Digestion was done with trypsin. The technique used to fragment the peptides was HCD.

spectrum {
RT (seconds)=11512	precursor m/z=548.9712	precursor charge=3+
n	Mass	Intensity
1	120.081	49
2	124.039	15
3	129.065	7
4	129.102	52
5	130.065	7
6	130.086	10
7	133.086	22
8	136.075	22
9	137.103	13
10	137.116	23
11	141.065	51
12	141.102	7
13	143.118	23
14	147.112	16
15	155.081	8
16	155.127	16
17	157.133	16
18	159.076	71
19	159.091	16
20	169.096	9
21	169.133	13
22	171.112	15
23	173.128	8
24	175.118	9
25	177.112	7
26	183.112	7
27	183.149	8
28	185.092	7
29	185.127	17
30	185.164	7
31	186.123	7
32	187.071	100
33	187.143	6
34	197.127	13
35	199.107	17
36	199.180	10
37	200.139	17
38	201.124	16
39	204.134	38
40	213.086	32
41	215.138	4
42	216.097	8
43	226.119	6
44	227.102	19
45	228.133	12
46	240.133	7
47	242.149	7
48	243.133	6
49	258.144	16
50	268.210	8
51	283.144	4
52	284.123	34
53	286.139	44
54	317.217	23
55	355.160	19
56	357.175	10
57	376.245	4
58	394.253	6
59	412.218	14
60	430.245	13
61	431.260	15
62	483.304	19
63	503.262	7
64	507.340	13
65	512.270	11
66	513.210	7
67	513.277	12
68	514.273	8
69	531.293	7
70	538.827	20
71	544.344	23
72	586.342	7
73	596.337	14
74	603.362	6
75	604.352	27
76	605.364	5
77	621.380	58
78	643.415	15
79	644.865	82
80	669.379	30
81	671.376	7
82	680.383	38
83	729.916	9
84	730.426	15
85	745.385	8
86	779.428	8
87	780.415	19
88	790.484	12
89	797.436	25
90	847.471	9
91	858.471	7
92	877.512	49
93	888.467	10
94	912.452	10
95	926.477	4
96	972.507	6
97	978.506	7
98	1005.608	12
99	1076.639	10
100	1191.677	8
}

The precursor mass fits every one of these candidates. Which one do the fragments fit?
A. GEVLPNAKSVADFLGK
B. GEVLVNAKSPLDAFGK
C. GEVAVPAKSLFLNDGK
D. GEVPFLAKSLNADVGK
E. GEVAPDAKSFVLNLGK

Result: E, GEVAPDAKSFVLNLGK. b and y ion matches: 7 for A, 6 for B, 8 for C, 6 for D and 19 for E.

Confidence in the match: very strong
Interpreted peaks: 120.081 is imm. F, 129.102 is y1-H2O, 130.086 is y1-NH3, 141.102 is internal AP-CO, 143.118 is internal VA-CO, 147.112 is y1, 159.076 is a2, 169.096 is internal AP, 171.112 is internal VA, 185.092 is internal PD-CO, 186.123 is y2-H2O, 187.071 is b2, 200.139 is internal AK, 204.134 is y2, 213.086 is internal PD, 228.133 is internal LN, 258.144 is a3, 284.123 is internal APD, 286.139 is b3, 317.217 is y3, 355.160 is internal APDA, 357.175 is b4, 412.218 is internal PDAK, 431.260 is y4, 538.827 is y10++, 544.344 is y5, 596.337 is y11++, 643.415 is y6, 644.865 is y12++, 671.376 is y13-H2O++, 680.383 is y13++, 729.916 is y14++, 790.484 is y7, 877.512 is y8, 1005.608 is y9, 1076.639 is y10, 1191.677 is y11